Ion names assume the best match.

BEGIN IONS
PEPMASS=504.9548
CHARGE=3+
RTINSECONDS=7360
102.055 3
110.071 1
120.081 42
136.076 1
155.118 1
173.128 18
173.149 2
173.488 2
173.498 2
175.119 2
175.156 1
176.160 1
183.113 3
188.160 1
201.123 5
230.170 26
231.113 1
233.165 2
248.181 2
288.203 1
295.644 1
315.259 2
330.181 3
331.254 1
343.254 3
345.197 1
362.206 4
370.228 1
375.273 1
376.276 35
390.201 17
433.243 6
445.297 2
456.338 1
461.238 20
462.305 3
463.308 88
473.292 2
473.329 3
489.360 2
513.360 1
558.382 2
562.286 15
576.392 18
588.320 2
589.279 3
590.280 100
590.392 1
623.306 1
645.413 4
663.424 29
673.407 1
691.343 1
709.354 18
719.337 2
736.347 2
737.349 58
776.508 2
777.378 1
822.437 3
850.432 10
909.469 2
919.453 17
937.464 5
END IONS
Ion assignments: {"376.28": "y1 +K[+229.1629]", "463.31": "y2 +S", "576.39": "y3 +L", "663.42": "y4 +S", "776.51": "y5 +L", "390.20": "b1 +[+229.1629]-C[+57.0215]", "461.24": "b2 +A", "590.28": "b3 +E", "737.35": "b4 +F", "850.43": "b5 +L", "937.46": "b6 +S", "445.30": "y2-H2O", "558.38": "y3-H2O", "645.41": "y4-H2O", "719.34": "b4-H2O", "919.45": "b6-H2O", "362.21": "a1", "433.24": "a2", "562.29": "a3", "709.35": "a4", "822.44": "a5", "909.47": "a6", "173.13": "internal-LS-CO", "183.11": "internal-LS-H2O", "201.12": "internal-LS", "102.06": "Imm-E", "120.08": "Imm-F", "230.17": "whole tag"}
Likeliest peptide: [+229.1629]-C[+57.0215]AEFLSLSK[+229.1629]
Reliability: 99%
PTMs: a TMT 6/10/11-plex tag on the N-terminus, carbamidomethylation on C1 and a TMT 6/10/11-plex tag on K9; Monoisotopic mass: 1511.8423 Da; Error: +0.1 ppm; Share of listed intensity explained: 90%

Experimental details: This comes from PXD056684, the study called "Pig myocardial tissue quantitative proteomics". Sample from Sus scrofa domesticus. Myocardial proteins were digested with trypsin on 30K filters and labelled with TMT10plex. Peptides were separated on a 50 cm C18 nano-column with a 300 min gradient and analysed on an Orbitrap Fusion by DDA with HCD fragmentation. Recorded for this sample: strain: Large White; material: myocardial tissue. Digested with trypsin. Instrument = Orbitrap Fusion; fragmentation = HCD.